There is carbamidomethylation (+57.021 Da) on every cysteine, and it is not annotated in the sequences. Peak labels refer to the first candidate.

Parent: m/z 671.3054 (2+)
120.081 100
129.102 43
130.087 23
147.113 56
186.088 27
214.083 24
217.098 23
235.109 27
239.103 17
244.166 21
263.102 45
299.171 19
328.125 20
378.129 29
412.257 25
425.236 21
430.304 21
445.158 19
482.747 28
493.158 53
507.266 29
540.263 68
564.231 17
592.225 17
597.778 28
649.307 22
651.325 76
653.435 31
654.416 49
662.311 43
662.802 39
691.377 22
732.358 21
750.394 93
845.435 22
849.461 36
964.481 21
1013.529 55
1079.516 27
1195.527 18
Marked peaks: 120.081 immonium F, 129.102 y1-H2O, 130.087 y1-NH3, 147.113 y1, 235.109 a2, 263.102 b2, 378.129 b3, 425.236 y7^2+, 445.158 internal DDDV, 482.747 y8^2+, 493.158 b4, 540.263 y9^2+, 564.231 a5, 592.225 b5, 597.778 y10^2+, 651.325 y5, 662.311 precursor-H2O^2+, 662.802 precursor-NH3^2+, 750.394 y6, 849.461 y7, 964.481 y8, 1079.516 y9
Plausible peptides:
* FDDDVVSRCTK	fairly confident, 90%
Precursor mass error: -5.1 ppm
Residues whose order the peaks leave open: S7-T10

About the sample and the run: The sample material stems from Homo sapiens. Recorded for this sample: material: colorectal tissue, microdissected cells (FFPE); clinical group: cancer. Protease used: trypsin. MS/MS fragmentation: HCD.